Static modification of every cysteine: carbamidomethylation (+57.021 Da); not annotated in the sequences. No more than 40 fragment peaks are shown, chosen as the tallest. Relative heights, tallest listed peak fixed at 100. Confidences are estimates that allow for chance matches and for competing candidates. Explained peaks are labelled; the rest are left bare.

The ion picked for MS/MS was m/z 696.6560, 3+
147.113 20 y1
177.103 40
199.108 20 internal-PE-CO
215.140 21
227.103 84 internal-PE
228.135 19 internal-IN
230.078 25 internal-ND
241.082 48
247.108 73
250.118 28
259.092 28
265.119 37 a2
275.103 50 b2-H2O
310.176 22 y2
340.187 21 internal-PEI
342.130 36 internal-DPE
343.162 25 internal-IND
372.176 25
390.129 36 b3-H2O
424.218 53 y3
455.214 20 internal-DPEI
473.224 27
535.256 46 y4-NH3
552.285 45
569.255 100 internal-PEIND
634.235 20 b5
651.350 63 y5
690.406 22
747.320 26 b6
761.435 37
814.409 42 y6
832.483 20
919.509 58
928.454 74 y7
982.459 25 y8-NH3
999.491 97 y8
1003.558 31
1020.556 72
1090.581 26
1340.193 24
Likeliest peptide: EYDPEINDIANYVQNYK (0.99)
Mods: none
Formula: C93H134N22O33
Explained intensity: 61%
Cleavages seen: 9 of 16
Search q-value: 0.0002
Neutral mass: 2086.946 Da
Order not shown by the fragments: E1-E5, N7-I9, V13-Q14

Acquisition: The origin of the sample is Verticillium dahliae JR2. The sample: strain: JR2; material: mycelium; medium: potato dextrose medium; time: 72 h growth; extract: GFP-Trap affinity pull-down. Peptides were generated by digestion with trypsin. Instrument of acquisition: Q Exactive HF. Multiply charged fragments may be listed at their singly charged m/z, since the data were charge-deconvoluted.